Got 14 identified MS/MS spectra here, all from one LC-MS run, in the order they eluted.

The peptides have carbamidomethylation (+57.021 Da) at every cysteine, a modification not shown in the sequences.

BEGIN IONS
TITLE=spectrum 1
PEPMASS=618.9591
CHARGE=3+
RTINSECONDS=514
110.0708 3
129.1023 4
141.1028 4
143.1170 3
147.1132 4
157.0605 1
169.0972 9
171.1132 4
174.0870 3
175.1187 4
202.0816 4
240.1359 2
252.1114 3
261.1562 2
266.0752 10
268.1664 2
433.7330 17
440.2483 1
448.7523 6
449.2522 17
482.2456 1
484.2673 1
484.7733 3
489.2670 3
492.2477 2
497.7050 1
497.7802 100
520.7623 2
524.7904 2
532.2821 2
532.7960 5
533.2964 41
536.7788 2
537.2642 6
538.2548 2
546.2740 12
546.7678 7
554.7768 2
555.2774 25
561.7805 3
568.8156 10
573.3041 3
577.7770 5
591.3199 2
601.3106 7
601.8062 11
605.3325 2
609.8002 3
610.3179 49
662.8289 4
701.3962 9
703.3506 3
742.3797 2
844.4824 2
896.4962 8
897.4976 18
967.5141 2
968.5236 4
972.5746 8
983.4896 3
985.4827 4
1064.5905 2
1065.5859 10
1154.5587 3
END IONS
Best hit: NSGSGQGLGGGPGSHTATANK
ID confidence: 90%
Modified residues: none | Formula: C73H119N27O30 | Mass error: -3.3 ppm
Marked peaks:
* 110.0708 = H immonium
* 129.1023 = y(1)-H2O
* 147.1132 = y(1)
* 174.0870 = a(2)
* 202.0816 = b(2)
* 261.1562 = y(2)
* 492.2477 = y(10)^2
* 520.7623 = y(11)^2
* 577.7770 = y(13)^2
* 605.3325 = y(6)
* 662.8289 = y(15)^2
* 742.3797 = y(7)
* 983.4896 = y(10)
* 1154.5587 = y(13)

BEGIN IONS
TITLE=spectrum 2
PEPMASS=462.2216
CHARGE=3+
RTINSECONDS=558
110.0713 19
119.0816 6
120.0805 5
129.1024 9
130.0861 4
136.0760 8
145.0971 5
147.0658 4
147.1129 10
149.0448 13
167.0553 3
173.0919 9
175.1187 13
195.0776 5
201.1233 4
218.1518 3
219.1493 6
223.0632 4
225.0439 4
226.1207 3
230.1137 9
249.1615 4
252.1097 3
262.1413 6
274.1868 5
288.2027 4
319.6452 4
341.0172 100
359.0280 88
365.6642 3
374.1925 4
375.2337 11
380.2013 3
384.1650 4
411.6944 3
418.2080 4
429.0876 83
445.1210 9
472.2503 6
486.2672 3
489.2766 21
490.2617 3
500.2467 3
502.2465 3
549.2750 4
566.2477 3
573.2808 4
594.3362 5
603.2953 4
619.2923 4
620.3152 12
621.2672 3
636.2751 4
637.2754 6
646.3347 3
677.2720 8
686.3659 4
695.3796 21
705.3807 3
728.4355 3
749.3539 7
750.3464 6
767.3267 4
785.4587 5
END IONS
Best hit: VHHQTYEDIDK
ID confidence: 90%
Modified residues: none | Formula: C60H89N17O21 | Mass error: +0.8 ppm
Marked peaks:
* 110.0713 = H immonium
* 129.1024 = y(1)-H2O
* 130.0861 = y(1)-NH3
* 136.0760 = Y immonium
* 147.1129 = y(1)
* 262.1413 = y(2)
* 374.1925 = b(3)
* 502.2465 = b(4)
* 566.2477 = y(9)-NH3^2
* 603.2953 = b(5)
* 619.2923 = y(5)

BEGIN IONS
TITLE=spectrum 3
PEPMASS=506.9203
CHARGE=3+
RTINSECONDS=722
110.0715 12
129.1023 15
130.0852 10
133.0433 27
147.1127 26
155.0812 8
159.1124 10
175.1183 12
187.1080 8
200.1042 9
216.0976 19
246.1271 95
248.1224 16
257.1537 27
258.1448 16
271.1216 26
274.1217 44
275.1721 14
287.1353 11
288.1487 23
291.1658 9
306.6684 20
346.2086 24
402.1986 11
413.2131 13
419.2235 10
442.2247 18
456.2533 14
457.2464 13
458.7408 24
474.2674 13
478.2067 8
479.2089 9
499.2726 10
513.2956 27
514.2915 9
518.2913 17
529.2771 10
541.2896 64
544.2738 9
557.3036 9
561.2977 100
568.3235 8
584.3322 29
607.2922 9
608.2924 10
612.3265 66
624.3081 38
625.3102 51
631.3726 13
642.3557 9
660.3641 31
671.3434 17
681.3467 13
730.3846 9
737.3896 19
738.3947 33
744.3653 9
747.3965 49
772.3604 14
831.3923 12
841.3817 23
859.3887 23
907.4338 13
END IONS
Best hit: MRPGVACSVSQAQK
ID confidence: 99%
Modified residues: only the fixed ones | Formula: C61H107N21O20S2 | Mass error: -3.4 ppm
Marked peaks:
* 129.1023 = y(1)-H2O
* 130.0852 = y(1)-NH3
* 133.0433 = C(cam) immonium
* 147.1127 = y(1)
* 155.0812 = internal-PG
* 159.1124 = internal-SV-CO
* 187.1080 = internal-SV
* 200.1042 = internal-QA
* 216.0976 = internal-SQ
* 258.1448 = y(2)-NH3
* 271.1216 = b(2)-NH3
* 275.1721 = y(2)
* 287.1353 = internal-SQA
* 288.1487 = b(2)
* 306.6684 = b(6)^2
* 346.2086 = y(3)
* 402.1986 = internal-SVSQ
* 442.2247 = b(4)
* 456.2533 = y(4)-H2O
* 457.2464 = y(4)-NH3
* 474.2674 = y(4)
* 513.2956 = a(5)
* 541.2896 = b(5)
* 544.2738 = y(5)-NH3
* 561.2977 = y(5)
* 584.3322 = a(6)
* 607.2922 = y(12)-H2O^2
* 612.3265 = b(6)
* 642.3557 = y(6)-H2O
* 660.3641 = y(6)
* 730.3846 = y(7)-NH3
* 744.3653 = a(7)
* 747.3965 = y(7)
* 772.3604 = b(7)
* 831.3923 = a(8)
* 841.3817 = b(8)-H2O
* 859.3887 = b(8)
* 907.4338 = y(8)

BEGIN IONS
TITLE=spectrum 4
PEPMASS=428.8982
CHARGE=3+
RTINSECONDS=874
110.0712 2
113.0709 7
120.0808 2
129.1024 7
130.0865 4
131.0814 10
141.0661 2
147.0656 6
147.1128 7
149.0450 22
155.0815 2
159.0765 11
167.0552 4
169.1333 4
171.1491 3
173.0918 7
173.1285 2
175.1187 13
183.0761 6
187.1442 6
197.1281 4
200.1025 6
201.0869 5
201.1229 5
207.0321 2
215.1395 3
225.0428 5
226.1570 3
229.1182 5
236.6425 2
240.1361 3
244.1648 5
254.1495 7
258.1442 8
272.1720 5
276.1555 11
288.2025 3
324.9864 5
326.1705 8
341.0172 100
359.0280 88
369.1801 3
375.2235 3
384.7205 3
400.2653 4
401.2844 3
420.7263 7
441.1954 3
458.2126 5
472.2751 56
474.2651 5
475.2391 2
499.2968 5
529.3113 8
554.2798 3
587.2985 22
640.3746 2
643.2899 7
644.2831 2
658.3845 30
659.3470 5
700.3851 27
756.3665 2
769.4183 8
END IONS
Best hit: RWDQGLEKPR
ID confidence: 90%
Modified residues: none | Formula: C56H89N19O16 | Mass error: -0.5 ppm
Marked peaks:
* 175.1187 = y(1)
* 272.1720 = y(2)
* 400.2653 = y(3)
* 441.1954 = b(3)-NH3
* 458.2126 = b(3)
* 529.3113 = y(4)
* 643.2899 = b(5)
* 756.3665 = b(6)

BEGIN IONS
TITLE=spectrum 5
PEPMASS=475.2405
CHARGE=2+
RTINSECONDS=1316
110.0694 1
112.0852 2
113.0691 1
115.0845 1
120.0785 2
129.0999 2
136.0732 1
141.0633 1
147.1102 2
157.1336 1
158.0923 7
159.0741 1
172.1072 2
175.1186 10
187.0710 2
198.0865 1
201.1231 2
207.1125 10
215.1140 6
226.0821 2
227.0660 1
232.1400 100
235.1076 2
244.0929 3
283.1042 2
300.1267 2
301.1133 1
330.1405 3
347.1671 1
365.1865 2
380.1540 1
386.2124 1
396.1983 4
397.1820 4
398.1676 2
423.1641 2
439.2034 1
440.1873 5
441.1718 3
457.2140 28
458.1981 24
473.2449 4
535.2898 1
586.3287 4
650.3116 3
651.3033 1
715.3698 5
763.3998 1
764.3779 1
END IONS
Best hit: ADLDAVSMK
ID confidence: 85%
Modified residues: none | Formula: C39H68N10O15S | Mass error: +8.2 ppm
Marked peaks:
* 147.1102 = y(1)
* 159.0741 = a(2)
* 187.0710 = b(2)
* 365.1865 = y(3)
* 535.2898 = y(5)
* 650.3116 = y(6)
* 763.3998 = y(7)
Likely co-fragmented peptide: SFEISPNR [z=2] - y(1) 175.1186, b(2) 235.1076, y(3) 386.2124, y(4) 473.2449, y(5) 586.3287, y(6) 715.3698

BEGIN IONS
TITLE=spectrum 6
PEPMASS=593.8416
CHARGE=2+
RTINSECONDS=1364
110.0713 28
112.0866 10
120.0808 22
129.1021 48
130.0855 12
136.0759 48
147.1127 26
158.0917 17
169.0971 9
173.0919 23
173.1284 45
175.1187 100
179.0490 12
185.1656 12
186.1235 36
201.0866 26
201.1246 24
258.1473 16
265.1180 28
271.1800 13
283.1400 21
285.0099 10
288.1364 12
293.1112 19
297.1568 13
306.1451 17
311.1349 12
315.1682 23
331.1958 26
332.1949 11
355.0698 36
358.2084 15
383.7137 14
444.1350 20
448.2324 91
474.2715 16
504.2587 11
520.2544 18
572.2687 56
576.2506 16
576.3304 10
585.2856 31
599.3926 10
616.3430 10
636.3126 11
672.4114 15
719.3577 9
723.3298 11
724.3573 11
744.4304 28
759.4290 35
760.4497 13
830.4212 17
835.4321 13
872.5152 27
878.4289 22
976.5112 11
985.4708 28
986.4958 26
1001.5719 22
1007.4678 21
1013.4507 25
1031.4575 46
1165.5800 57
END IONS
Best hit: GKELSGLGNALK
ID confidence: 90%
Modified residues: none | Formula: C51H91N15O17 | Mass error: -2.6 ppm
Marked peaks:
* 129.1021 = y(1)-H2O
* 130.0855 = y(1)-NH3
* 147.1127 = y(1)
* 169.0971 = b(2)-NH3
* 186.1235 = b(2)
* 297.1568 = b(3)-H2O
* 315.1682 = b(3)
* 672.4114 = y(7)
* 759.4290 = y(8)
* 872.5152 = y(9)
* 1001.5719 = y(10)

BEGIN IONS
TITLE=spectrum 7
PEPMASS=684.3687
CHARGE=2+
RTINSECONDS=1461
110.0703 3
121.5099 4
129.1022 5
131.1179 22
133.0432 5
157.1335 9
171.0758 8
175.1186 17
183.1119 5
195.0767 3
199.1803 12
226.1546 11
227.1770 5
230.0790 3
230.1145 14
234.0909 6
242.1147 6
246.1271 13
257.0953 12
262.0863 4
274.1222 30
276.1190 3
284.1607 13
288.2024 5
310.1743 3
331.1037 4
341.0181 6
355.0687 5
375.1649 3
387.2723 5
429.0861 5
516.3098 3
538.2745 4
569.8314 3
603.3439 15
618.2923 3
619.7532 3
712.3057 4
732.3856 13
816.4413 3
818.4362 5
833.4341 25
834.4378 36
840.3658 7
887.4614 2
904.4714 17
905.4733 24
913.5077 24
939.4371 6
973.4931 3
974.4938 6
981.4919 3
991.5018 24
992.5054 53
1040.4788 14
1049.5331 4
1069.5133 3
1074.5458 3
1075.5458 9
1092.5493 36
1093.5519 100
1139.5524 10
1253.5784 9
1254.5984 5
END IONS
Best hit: DNPKPNVSEVLR
ID confidence: 90%
Modified residues: none | Formula: C58H98N18O20 | Mass error: +1.7 ppm
Marked peaks:
* 175.1186 = y(1)
* 230.0790 = b(2)
* 288.2024 = y(2)
* 387.2723 = y(3)
* 516.3098 = y(4)
* 569.8314 = y(10)^2
* 603.3439 = y(5)
* 913.5077 = y(8)

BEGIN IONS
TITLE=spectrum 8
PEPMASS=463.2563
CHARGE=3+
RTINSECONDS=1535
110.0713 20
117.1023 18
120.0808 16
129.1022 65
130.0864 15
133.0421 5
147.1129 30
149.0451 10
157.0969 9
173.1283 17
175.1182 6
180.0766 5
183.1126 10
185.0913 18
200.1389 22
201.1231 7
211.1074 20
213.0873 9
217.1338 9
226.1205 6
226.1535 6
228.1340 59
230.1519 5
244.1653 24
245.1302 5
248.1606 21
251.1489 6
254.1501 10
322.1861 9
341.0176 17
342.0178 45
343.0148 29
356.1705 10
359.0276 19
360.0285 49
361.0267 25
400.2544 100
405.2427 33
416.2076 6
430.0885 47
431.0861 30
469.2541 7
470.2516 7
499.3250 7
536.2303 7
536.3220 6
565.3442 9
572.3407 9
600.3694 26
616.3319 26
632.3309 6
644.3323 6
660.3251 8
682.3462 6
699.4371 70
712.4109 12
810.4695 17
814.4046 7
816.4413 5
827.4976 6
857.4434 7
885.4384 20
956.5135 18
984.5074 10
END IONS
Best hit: GVCVRPFPGAVTK
ID confidence: 90%
Modified residues: only the fixed ones | Formula: C62H102N18O16S | Mass error: +2.1 ppm
Marked peaks:
* 120.0808 = F immonium
* 129.1022 = a(2)
* 130.0864 = y(1)-NH3
* 133.0421 = C(cam) immonium
* 147.1129 = y(1)
* 157.0969 = b(2)
* 201.1231 = y(4)-NH3^2
* 226.1205 = internal-PGA
* 230.1519 = y(2)-H2O
* 248.1606 = y(2)
* 400.2544 = y(4)-H2O
* 416.2076 = internal-CVR
* 536.3220 = y(10)^2
* 572.3407 = y(6)
* 616.3319 = y(11)^2
Likely co-fragmented peptide: VQVTVPGVK [z=2] - b(2) 228.1340, y(5) 499.3250, y(6) 600.3694, y(7) 699.4371, y(8) 827.4976

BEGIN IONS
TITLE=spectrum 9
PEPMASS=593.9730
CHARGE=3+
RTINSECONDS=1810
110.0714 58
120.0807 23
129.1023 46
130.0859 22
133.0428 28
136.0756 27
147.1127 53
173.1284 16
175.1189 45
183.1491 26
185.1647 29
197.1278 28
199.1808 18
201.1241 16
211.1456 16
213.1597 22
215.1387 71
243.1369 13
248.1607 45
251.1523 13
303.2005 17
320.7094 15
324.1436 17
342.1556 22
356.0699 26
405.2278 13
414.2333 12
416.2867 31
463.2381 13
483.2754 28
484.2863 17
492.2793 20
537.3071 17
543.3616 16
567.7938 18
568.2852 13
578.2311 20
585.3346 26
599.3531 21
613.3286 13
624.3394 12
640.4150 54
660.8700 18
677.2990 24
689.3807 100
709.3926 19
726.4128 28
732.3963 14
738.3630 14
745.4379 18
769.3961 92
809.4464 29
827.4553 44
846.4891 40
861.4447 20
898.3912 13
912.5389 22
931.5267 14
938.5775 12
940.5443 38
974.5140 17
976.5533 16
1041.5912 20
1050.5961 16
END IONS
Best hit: ELCGGGRPSPEPAALLR
ID confidence: 90%
Modified residues: only the fixed ones | Formula: C75H126N24O24S | Mass error: -7.1 ppm
Marked peaks:
* 133.0428 = C(cam) immonium
* 175.1189 = y(1)
* 215.1387 = a(2)
* 243.1369 = b(2)
* 320.7094 = y(6)^2
* 543.3616 = y(5)
* 640.4150 = y(6)
* 660.8700 = y(13)^2
* 689.3807 = y(14)^2
* 738.3630 = b(15)-NH3^2
* 769.3961 = y(15)^2
* 1050.5961 = y(10)
Likely co-fragmented peptide: RVLDELTLTK [z=2] - y(1) 147.1127, y(2) 248.1607, b(4) 484.2863, b(5) 613.3286, b(6) 726.4128, b(8) 940.5443, b(9) 1041.5912

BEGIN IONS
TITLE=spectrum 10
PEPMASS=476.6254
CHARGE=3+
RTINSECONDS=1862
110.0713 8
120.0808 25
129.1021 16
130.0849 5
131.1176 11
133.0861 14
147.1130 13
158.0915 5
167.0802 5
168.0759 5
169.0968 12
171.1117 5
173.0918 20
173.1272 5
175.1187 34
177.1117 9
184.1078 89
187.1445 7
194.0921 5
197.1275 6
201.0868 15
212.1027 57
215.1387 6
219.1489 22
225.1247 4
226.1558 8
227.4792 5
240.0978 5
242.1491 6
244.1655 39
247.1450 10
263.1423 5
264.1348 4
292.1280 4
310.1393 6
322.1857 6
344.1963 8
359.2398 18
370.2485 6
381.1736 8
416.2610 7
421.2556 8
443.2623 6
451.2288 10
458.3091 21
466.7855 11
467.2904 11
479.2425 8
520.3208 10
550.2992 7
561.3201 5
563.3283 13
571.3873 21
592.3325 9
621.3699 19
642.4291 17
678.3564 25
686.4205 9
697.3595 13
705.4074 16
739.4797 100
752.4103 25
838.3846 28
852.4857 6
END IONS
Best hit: LQGITTKPVFVPK
ID confidence: 90%
Modified residues: none | Formula: C68H114N16O17 | Mass error: -0.3 ppm
Marked peaks:
* 120.0808 = F immonium
* 129.1021 = y(1)-H2O
* 130.0849 = y(1)-NH3
* 147.1130 = y(1)
* 225.1247 = b(2)-NH3
* 226.1558 = y(2)-H2O
* 242.1491 = b(2)
* 244.1655 = y(2)
* 686.4205 = y(6)

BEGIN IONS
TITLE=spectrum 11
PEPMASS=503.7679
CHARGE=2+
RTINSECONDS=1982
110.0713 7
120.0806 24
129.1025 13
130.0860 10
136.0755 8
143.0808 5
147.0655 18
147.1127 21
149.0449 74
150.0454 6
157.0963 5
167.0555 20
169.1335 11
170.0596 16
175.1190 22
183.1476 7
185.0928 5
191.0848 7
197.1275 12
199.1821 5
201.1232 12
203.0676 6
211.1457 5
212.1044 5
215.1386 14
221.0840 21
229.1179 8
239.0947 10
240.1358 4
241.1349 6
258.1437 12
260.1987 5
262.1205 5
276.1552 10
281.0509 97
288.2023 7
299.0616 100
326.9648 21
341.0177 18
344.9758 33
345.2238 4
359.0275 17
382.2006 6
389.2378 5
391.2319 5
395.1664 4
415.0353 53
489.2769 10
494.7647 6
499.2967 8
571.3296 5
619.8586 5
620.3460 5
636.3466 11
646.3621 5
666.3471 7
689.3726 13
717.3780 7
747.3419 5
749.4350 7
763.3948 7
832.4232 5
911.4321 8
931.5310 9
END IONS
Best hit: QELFSNLR
ID confidence: 85%
Alternatives: ELPSFVGEK as its M+1 isotope [5%]
Modified residues: none | Formula: C44H71N13O14 | Mass error: -3.1 ppm
Marked peaks (first sequence):
* 120.0806 = F immonium
* 175.1190 = y(1)
* 288.2023 = y(2)
* 489.2769 = y(4)
* 494.7647 = p-H2O^2
* 636.3466 = y(5)
* 749.4350 = y(6)
* 832.4232 = b(7)

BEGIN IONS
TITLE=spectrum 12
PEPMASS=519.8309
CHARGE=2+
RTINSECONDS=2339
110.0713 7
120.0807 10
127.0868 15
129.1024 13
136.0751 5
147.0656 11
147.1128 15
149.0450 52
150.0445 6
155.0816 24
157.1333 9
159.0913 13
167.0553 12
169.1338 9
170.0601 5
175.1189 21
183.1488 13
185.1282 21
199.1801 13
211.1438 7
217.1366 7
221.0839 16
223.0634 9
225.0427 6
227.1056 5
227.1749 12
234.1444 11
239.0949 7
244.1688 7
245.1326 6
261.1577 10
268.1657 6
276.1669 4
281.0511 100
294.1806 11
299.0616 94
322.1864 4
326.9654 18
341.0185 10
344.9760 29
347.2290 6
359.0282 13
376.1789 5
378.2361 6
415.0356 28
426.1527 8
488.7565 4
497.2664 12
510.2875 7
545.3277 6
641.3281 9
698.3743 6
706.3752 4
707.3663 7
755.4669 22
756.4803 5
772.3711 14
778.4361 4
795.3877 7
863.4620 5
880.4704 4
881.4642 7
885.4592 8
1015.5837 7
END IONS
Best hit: LAVPIISTPK
ID confidence: 90%
Modified residues: none | Formula: C49H87N11O13 | Mass error: -1.2 ppm
Marked peaks:
* 129.1024 = y(1)-H2O
* 147.1128 = y(1)
* 157.1333 = a(2)
* 185.1282 = b(2)
* 244.1688 = y(2)
* 378.2361 = y(7)^2
* 545.3277 = y(5)
* 755.4669 = y(7)

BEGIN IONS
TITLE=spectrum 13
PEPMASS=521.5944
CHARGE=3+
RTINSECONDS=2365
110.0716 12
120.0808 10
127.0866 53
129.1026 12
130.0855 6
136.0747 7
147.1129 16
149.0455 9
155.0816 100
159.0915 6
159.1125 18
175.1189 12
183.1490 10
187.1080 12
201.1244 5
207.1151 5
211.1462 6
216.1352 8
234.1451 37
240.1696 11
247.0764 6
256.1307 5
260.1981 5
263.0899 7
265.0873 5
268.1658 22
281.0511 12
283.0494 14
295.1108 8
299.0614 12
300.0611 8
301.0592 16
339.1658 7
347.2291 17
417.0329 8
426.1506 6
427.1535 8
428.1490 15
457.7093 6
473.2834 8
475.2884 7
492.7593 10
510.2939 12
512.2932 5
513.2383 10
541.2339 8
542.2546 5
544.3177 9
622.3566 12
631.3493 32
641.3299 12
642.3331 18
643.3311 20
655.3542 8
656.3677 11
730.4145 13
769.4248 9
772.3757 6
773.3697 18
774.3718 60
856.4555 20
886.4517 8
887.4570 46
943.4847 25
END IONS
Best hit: MDMPSATVVSAVQAR
ID confidence: 90%
Modified residues: none | Formula: C64H111N19O22S2 | Mass error: +1.4 ppm
Marked peaks:
* 175.1189 = y(1)
* 247.0764 = b(2)
* 473.2834 = y(4)
* 544.3177 = y(5)
* 631.3493 = y(6)
* 730.4145 = y(7)
Likely co-fragmented peptide: GPLMMYISK [z=2] - y(1) 147.1129, b(2) 155.0816, y(2) 234.1451, b(3) 268.1658, y(3) 347.2291, y(4) 510.2939, y(5) 641.3299, y(6) 772.3757

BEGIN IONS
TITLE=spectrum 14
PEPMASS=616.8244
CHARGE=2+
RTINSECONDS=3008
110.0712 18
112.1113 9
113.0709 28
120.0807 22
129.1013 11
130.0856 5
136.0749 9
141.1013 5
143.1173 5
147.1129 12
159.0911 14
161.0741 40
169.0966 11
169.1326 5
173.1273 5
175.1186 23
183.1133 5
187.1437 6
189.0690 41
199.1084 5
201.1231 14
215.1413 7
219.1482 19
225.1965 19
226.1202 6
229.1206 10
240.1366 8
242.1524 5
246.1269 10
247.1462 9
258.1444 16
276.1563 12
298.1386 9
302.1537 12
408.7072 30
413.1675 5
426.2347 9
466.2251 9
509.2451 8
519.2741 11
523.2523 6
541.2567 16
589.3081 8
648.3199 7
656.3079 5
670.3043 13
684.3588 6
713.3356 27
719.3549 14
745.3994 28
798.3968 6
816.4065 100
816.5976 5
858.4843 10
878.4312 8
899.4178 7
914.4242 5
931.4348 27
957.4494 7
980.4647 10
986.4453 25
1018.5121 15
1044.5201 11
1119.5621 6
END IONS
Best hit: LTCLGVWLDR
ID confidence: 90%
Modified residues: only the fixed ones | Formula: C55H89N15O15S | Mass error: -3.3 ppm
Marked peaks:
* 159.0911 = W immonium
* 175.1186 = y(1)
* 187.1437 = a(2)
* 215.1413 = b(2)
* 589.3081 = y(4)
* 745.3994 = y(6)
* 858.4843 = y(7)
* 1018.5121 = y(8)
* 1119.5621 = y(9)

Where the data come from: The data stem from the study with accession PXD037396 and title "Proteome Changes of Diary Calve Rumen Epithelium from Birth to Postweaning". Origin (species): Bos taurus. The sample: strain: Holstein; material: rumen epithelium. Digest: trypsin. Instrument: Q Exactive HF; fragmentation: HCD.